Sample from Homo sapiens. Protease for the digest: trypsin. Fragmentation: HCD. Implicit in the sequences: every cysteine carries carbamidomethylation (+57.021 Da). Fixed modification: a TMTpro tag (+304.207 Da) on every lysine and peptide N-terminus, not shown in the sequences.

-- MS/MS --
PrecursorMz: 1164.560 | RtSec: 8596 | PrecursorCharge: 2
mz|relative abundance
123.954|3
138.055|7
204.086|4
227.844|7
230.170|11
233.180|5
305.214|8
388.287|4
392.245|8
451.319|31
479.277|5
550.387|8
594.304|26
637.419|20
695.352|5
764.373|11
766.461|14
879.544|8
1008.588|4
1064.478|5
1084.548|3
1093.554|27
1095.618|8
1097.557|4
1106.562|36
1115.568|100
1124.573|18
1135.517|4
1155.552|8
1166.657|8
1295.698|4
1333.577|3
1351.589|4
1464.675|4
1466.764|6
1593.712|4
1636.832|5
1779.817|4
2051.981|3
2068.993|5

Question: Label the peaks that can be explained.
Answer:
451.319  y_1+
550.387  y_2+
637.419  y_3+
766.461  y_4+
879.544  y_5+
1008.588  y_6+
1095.618  y_7+
1166.657  y_8+
1295.698  y_9+
1466.764  y_11+
392.245  b_1+
479.277  b_2+
594.304  b_3+
695.352  b_4+
1636.832  y_13-H3PO4+
764.373  b_5-H3PO4+
1064.478  b_8-H3PO4+
1135.517  b_9-H3PO4+
1351.589  b_11-H3PO4+
1464.675  b_12-H3PO4+
1593.712  b_13-H3PO4+
1779.817  b_15-H3PO4+
1115.568  parent-H3PO4++
1155.552  parent-H2O++
305.214  tag ion

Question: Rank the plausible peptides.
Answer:
- SSDTS(ph)GNEASEIESVK [confident, 98%]

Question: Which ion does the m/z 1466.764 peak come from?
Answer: Ion y_11+ is the peak at m/z 1466.764: the last 11 residues (GNEASEIESVK), charge 1+.

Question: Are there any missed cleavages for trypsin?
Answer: No, none.

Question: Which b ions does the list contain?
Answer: b1, b2, b3 and b4.

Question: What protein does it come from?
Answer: Centromere protein U (CENPU, Q71F23), residues 107 to 122.